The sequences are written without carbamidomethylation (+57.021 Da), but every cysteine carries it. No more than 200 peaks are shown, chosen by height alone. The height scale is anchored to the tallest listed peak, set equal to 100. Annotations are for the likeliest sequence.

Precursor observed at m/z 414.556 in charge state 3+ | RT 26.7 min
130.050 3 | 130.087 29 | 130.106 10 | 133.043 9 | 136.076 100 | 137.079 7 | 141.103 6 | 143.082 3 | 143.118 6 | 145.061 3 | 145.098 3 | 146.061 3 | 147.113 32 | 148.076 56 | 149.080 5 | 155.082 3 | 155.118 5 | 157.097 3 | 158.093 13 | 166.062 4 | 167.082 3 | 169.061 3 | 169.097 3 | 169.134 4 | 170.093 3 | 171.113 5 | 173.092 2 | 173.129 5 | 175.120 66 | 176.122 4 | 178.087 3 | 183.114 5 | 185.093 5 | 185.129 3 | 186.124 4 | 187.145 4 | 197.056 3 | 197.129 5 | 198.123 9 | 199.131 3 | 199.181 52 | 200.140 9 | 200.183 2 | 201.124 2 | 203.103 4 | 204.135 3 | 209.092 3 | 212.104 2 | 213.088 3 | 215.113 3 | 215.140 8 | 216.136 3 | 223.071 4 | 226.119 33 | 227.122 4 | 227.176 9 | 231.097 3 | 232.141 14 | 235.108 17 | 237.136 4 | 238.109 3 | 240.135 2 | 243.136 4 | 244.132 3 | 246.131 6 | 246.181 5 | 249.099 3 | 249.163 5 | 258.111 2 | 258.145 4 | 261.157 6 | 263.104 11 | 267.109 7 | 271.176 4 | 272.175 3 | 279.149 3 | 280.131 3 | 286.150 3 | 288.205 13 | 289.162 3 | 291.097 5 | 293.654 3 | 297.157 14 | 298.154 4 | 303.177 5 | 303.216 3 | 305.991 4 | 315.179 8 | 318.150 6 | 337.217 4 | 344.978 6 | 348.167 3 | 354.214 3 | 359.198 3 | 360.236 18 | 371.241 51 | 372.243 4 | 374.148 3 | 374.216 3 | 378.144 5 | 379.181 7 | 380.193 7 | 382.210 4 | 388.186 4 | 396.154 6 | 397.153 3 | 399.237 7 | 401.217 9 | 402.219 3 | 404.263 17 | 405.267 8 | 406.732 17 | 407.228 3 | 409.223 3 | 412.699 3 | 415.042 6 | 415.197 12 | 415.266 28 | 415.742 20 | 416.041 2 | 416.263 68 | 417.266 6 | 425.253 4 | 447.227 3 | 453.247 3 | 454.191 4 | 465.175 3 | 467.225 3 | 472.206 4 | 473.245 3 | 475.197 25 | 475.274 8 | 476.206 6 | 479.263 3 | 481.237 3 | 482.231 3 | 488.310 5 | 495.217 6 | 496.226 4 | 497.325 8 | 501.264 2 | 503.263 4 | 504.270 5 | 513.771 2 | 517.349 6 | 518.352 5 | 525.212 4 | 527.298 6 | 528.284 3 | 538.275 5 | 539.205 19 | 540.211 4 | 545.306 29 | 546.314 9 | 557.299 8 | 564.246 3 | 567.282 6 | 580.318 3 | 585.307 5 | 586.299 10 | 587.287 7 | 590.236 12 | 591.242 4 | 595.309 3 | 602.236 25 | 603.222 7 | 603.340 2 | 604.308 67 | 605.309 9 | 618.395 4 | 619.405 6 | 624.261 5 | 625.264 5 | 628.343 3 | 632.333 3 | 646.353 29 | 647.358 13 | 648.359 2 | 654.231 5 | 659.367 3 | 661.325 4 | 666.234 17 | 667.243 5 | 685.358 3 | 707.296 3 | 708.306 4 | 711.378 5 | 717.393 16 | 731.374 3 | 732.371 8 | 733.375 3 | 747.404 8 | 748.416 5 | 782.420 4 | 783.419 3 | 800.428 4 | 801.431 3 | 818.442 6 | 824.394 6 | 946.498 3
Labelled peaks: 175.120 y1+; 303.216 y2+; 404.263 y3+; 517.349 y4+; 618.395 y5+; 267.109 b2+; 396.154 b3+; 495.217 b4+; 624.261 b5+; 158.093 y1-NH3+; 249.099 b2-H2O+; 378.144 b3-H2O+; 707.296 b6-H2O+; 467.225 a4+; 176.122 y1+ 13C; 397.153 b3+ 13C; 405.267 y3+ 13C
Rank 1: HEEVETITKR - strong, 90%
Mods: none; Elemental formula: C52H88N16O19; Share of listed intensity explained: 10%; Bond coverage: 8 of 9; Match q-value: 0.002; Residues whose order the peaks leave open: H1-E2

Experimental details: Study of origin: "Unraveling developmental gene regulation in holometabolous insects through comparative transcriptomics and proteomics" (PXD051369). The sample was prepared from Bombyx mori. Sample details: material: whole animal; time: pupa, day 3 post-pupation; stage: pupa. Protease: trypsin. Fragmentation: HCD; instrument: Orbitrap Exploris 480.